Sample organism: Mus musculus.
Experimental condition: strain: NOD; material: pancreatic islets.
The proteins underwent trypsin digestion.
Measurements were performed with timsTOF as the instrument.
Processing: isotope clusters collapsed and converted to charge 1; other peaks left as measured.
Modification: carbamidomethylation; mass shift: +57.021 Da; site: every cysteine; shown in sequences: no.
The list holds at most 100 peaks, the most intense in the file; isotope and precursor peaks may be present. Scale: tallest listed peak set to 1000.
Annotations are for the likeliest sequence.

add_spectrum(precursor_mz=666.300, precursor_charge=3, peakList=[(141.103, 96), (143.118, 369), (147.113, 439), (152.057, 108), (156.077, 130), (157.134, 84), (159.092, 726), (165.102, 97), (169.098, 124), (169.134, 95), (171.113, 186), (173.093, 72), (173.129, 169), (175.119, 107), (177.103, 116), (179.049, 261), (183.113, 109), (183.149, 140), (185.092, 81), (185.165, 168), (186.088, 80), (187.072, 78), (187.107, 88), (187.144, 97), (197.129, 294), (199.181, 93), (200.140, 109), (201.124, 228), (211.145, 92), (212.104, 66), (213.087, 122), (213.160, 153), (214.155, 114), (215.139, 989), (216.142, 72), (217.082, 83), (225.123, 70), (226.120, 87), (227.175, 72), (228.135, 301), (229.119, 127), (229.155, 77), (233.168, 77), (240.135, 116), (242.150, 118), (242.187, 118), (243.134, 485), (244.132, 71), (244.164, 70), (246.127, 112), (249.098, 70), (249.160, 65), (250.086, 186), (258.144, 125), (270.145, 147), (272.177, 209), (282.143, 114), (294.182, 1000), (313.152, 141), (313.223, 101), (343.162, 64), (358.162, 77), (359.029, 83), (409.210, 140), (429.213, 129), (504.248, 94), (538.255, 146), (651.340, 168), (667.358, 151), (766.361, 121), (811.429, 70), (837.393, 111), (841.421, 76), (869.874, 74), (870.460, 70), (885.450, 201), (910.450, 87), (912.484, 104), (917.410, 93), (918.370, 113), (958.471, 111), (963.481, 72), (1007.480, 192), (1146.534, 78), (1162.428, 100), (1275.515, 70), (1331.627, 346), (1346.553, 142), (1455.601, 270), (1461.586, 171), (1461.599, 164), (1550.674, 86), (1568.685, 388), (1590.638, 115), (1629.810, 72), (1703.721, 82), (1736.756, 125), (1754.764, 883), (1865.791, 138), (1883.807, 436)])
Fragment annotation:
y1	147.113
y2	294.182
y3	409.210
y4	538.255
y5	651.340
y6	766.361
y7	837.393
y12	1455.601
y13	1568.685
y14	1754.764
y15	1883.807
b2	243.134
b3	429.213
b7	917.410
b11	1346.553
b14	1703.721
y13-H2O	1550.674
y14-H2O	1736.756
y15-H2O	1865.791
b2-H2O	225.123
a2	215.139
int DA	187.072
int DI-CO	201.124
int DI	229.119
int DIE	358.162
imm(W)	159.092
a2 isotope	216.142
Suggested sequence: IEWLESHQDADIEDFK + a sodium ion in place of a proton (+21.982 Da) (site open) (0.90)
Protein match: Endoplasmic reticulum chaperone BiP (Hspa5, P20029)
Location: 603-618
Neutral mass: 1995.878 Da